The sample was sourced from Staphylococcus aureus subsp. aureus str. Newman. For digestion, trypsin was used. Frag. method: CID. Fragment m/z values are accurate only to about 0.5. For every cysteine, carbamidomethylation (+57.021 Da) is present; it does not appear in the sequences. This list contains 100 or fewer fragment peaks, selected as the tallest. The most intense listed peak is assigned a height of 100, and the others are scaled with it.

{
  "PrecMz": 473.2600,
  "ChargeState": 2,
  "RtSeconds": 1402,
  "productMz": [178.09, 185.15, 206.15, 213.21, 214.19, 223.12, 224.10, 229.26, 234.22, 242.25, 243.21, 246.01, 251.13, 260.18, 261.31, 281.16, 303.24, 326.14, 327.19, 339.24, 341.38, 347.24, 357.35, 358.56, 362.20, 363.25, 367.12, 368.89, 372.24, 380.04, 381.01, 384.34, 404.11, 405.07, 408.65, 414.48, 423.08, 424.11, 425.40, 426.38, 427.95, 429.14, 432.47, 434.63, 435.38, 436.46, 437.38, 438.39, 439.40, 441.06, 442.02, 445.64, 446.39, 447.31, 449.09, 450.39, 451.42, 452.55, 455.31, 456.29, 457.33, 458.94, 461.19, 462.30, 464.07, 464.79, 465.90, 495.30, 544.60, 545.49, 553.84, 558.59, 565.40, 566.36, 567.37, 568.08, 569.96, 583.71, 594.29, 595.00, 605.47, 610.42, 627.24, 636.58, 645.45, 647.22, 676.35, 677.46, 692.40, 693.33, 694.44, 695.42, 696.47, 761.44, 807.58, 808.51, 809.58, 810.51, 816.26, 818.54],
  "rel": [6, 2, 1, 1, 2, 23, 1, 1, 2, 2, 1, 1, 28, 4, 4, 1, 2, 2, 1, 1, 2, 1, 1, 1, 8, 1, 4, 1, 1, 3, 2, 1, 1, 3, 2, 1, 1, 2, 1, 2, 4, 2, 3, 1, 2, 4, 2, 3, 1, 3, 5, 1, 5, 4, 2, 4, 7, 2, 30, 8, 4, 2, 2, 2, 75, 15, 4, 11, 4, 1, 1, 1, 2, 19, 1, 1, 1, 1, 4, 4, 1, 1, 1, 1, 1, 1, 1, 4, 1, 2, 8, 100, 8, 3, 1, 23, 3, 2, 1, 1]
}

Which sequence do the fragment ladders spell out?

At charge 2+, a precursor m/z of 473.2600 gives a neutral mass of 944.505 Da.

y ladder, read from the C-terminal end, beginning with water plus a proton (19.018):
y ion 185.15: +166.13 = an open gap
y ion 495.30: +310.15 = a gap that may be F + Y, or M(+15.99) + Y (this step gives no order)
y ion 566.36: +71.06 = A
y ion 695.42: +129.06 = E
y ion 808.51: +113.09 = L/I
MH+ exceeds the last y ion by 137.00, corresponding to H

Beginning at a proton (1.007), read the b ions from the N-terminus:
b2 251.13: +250.12 = a gap that may be H + L/I, or S + Y (this step gives no order)
b ion 761.44: +510.31 = an open gap
The last b ion falls 166.06 short of MH+ minus water, which corresponds to an open gap

Sequence with mass gaps: HLEA<gap 310.15><gap 166.13>. Leu and Ile weigh the same, so both are written L.

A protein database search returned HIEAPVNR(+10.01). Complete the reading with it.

PVN accounts for the 310.15 gap (calc. 310.164).
R(+10.01) accounts for the 166.13 gap (calc. 166.109).
Its calculated mass is 944.507 Da, and the precursor gives 944.505.

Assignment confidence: 99%
Assignments:
* 185.15 = y(1)
* 223.12 = a(2)
* 251.13 = b(2)
* 362.20 = b(3)-H2O
* 363.25 = b(3)-H2O M+1
* 464.07 = prec-H2O^2
* 495.30 = y(4)
* 566.36 = y(5)
* 567.37 = y(5) M+1
* 677.46 = y(6)-H2O
* 695.42 = y(6)
* 696.47 = y(6) M+1
* 761.44 = b(7)
* 808.51 = y(7)
* 809.58 = y(7) M+1